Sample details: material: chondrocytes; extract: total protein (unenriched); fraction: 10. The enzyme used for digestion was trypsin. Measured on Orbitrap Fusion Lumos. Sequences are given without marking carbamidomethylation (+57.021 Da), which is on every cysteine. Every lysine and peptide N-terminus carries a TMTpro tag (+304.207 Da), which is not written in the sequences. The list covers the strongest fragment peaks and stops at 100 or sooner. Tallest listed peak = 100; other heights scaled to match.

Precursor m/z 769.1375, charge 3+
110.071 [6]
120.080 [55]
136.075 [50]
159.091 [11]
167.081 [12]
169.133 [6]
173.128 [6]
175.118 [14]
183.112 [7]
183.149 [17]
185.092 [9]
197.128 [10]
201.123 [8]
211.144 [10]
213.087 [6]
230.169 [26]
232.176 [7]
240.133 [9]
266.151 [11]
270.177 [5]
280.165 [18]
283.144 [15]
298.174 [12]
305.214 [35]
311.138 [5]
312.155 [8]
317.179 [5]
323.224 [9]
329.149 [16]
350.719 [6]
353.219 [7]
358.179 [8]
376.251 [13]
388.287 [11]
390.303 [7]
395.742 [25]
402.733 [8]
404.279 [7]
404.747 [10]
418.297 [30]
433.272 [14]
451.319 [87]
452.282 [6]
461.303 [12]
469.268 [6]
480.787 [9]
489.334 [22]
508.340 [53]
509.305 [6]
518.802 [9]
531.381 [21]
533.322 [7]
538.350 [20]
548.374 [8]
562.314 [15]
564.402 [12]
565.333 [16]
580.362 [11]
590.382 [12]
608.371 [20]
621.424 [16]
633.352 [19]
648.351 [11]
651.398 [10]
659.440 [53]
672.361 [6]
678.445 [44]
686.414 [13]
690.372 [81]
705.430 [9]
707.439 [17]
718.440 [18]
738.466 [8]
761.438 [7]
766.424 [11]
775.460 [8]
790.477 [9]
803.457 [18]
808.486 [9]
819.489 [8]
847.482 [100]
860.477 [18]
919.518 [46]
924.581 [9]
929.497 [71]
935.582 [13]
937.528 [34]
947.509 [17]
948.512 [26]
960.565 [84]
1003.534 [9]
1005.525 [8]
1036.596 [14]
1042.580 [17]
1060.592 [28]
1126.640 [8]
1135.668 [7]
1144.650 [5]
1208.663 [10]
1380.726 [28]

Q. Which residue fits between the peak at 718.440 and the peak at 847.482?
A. The peaks are 129.042 apart, matching glutamate (E) with residue mass 129.043.

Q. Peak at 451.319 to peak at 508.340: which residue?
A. With a residue mass of 57.021, glycine (G) matches the gap of 57.021.

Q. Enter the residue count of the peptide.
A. 17 residues in total.

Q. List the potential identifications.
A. AITQELPSLLGSIGLGK
How sure: firm
Other contenders: nothing close

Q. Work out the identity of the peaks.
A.
280.165: internal LPS-H2O
298.174: internal LPS
305.214: intact tag
376.251: b(1)
451.319: y(1)
489.334: b(2)
508.340: y(2)
590.382: b(3)
621.424: y(3)
678.445: y(4)
718.440: b(4)
819.489: a(5)
847.482: b(5)
935.582: y(7)
960.565: b(6)
1126.640: b(8)-H2O
1144.650: b(8)
Likely co-fragmented peptide: FGVVTEVVMIYDAEK, 3+, precursor 770.10. Ions: b(2) 509.305, y(2) 580.362, b(3) 608.371, y(3) 651.398, b(4) 707.439, y(4) 766.424, b(5) 808.486, b(6) 937.528, b(7) 1036.596, b(8) 1135.668